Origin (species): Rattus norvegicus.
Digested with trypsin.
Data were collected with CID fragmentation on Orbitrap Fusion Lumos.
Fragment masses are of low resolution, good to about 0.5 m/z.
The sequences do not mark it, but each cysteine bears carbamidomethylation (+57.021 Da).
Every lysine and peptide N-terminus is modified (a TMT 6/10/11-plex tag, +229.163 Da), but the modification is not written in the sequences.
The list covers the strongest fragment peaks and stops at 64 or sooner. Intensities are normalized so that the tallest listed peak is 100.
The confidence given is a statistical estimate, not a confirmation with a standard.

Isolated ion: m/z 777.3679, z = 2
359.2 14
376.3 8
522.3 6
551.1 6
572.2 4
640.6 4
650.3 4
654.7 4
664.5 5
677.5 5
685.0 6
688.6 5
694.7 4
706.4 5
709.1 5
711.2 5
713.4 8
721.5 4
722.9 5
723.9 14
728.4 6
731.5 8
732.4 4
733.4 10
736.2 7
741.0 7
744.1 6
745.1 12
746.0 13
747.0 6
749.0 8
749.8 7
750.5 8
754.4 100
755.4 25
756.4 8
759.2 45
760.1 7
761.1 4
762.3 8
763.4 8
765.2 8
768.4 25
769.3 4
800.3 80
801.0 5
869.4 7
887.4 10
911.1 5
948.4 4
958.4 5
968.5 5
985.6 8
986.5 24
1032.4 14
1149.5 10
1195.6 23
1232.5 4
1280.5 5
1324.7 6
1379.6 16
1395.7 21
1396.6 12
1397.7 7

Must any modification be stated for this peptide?
No reportable modification.

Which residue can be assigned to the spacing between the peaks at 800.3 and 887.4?
It works out to 87.1, which fits serine (S) (residue mass 87.0).

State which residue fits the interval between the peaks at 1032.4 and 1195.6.
The interval measures 163.2 and matches tyrosine (Y), residue mass 163.1.

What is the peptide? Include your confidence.
EYYDSVYTER
Conf.: 0.99

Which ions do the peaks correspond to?
754.4: y6
800.3: b4
755.4: y6 iso1
768.4: parent-H2O^2+
986.5: b6
1195.6: y9
1379.6: b9
1032.4: y8
359.2: b1
1149.5: b7
887.4: b5
522.3: b2
968.5: b6-H2O
650.3: y5-NH3
1232.5: b8-H2O

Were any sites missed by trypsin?
Count: 0.